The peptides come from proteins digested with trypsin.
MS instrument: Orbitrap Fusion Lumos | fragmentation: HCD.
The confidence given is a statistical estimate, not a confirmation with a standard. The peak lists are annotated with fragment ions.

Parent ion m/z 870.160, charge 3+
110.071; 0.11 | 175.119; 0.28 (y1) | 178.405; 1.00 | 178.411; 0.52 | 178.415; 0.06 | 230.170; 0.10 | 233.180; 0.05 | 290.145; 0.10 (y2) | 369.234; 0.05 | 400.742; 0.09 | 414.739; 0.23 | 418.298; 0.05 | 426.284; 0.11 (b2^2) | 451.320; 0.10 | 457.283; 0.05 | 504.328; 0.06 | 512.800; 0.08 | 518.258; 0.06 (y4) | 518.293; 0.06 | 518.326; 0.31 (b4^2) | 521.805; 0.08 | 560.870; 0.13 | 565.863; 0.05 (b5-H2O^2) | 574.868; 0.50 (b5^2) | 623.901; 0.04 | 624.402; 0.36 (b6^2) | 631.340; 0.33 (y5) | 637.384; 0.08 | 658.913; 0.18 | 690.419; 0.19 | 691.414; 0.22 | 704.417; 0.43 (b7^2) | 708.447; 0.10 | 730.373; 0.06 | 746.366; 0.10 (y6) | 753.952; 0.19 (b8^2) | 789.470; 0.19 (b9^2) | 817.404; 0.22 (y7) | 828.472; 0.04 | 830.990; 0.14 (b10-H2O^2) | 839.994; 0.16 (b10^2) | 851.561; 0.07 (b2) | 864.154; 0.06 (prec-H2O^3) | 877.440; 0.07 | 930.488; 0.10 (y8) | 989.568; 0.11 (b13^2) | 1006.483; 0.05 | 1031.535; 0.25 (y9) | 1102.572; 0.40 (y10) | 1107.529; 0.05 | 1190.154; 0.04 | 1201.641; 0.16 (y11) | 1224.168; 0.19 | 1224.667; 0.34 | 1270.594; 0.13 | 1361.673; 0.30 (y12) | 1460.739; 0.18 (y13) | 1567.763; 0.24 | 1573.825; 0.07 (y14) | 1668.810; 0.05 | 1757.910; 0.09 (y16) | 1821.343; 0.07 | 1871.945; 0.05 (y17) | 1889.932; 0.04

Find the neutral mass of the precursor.
Result 2607.458 Da; calc: (m/z − 1.00728) × 3.

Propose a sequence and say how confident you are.
[+304.2071]-K[+304.2071]NPSLVC[+57.0215]VATIADIVEDR
Conf.: very high